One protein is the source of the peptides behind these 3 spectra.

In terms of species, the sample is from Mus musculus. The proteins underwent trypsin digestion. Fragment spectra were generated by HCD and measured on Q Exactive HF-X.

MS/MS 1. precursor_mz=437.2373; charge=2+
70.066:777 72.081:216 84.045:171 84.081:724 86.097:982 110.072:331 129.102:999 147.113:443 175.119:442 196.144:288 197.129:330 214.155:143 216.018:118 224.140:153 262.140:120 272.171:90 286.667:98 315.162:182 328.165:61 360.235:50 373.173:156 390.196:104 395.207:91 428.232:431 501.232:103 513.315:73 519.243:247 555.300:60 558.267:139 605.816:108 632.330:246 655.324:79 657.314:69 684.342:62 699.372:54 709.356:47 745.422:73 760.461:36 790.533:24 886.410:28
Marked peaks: 84.045 E-H2O immonium; 84.081 K-NH3 immonium; 86.097 L/I immonium; 129.102 y1-H2O; 147.113 y1; 214.155 a2; 224.140 b2-H2O; 262.140 y2; 373.173 y3-NH3; 390.196 y3; 428.232 precursor-H2O^2+; 501.232 y4-H2O; 519.243 y4; 632.330 y5; 709.356 b6-H2O; 745.422 y6
Sequence: QIIEQDK
Estimated probability: 99%

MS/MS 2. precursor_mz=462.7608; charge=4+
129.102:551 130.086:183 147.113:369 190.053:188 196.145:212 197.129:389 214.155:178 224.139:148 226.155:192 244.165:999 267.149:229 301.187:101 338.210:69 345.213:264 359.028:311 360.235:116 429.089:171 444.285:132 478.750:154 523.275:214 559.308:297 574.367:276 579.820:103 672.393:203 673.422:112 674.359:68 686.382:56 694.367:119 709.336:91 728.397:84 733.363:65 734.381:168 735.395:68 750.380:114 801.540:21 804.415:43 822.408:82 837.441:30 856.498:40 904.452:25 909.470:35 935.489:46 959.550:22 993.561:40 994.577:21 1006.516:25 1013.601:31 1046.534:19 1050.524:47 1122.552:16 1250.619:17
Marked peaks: 129.102 y1-H2O; 130.086 y1-NH3; 147.113 y1; 214.155 a2; 224.139 b2-H2O; 226.155 y2-H2O; 244.165 y2; 338.210 b3-NH3; 345.213 y3; 444.285 y4; 523.275 b9-H2O^2+; 559.308 y5; 579.820 b10-H2O^2+; 672.393 y6; 694.367 b12-NH3^2+; 837.441 b7-H2O; 1046.534 b9-NH3
Sequence: QIIEQDKHALLDVTPK
Estimated probability: 99%

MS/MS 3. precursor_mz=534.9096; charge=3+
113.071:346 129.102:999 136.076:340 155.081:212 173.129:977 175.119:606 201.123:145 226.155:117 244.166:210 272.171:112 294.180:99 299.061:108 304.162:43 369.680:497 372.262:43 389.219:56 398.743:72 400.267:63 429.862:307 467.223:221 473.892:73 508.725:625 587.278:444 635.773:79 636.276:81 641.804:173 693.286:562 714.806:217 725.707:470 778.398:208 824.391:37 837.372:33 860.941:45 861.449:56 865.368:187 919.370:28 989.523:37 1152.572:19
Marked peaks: 136.076 Y immonium; 173.129 a2; 175.119 y1; 201.123 b2; 304.162 y2; 369.680 y5^2+; 429.862 y9^3+; 467.223 y3; 508.725 y7^2+; 587.278 b5; 635.773 y9-NH3^2+; 636.276 y9-NH3^2+ isotope; 693.286 y10-NH3^2+; 714.806 b11^2+; 837.372 a7; 865.368 b7
Sequence: SIDRDYDRDYER
Estimated probability: 99%

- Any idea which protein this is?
  Tight junction protein 2 (Tjp2, Q9Z0U1).

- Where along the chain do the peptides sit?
  SIDRDYDRDYER (213-224), QIIEQDK (763-769), QIIEQDKHALLDVTPK (763-778).

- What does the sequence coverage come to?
  28 of 1167 residues covered (2%).